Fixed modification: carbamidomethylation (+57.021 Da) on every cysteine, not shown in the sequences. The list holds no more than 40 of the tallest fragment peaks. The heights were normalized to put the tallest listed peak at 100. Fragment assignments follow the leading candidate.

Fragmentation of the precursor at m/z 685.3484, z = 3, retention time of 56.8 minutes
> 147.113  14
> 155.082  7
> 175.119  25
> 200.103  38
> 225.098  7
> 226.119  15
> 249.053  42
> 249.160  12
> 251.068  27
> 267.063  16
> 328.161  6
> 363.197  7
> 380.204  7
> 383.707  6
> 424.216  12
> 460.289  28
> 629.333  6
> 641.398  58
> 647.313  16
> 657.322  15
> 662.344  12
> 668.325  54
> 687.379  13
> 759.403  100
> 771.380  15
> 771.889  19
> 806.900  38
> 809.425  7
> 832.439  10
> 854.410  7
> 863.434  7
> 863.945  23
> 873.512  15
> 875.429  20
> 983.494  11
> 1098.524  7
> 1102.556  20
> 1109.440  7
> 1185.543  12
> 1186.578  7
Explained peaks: 175.12 is y1; 460.29 is y4; 662.34 is y6; 759.40 is y7; 380.20 is y7^2; 983.49 is y9; 1098.52 is y10; 1185.54 is y11; 657.32 is y12^2; 771.38 is y14^2; 806.90 is y15^2; 863.43 is y16^2; 200.10 is b3; 328.16 is b4; 424.22 is b5-NH3; 225.10 is int. SH
Match: GAAQLALDKSDSHPSDALTR picked at isotope +1 (highly likely)
Mods: none
Formula: C85H141N27O32
Monoisotopic mass: 2052.0236 Da
Intensity explained: 44%
Backbone bonds with an ion: 12 of 19
Protein match: Very long-chain specific acyl-CoA dehydrogenase, mitochondrial (ACADVL, P49748)
Protein positions: 43-62
Organism: Homo sapiens
Measured neutral mass: 2053.023 Da (M+1 peak)
Residues the ladder does not order: G1-A3, L7-D8, S12-H13, S15-D16, A17-T19

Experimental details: Source organism: Homo sapiens. Conditions of this sample: material: colon mucosa biopsy; clinical group: rheumatoid arthritis, gastrointestinal healthy; method: label-free LC-MS/MS, Q Exactive Plus, positive DDA. Precursors were fragmented using HCD.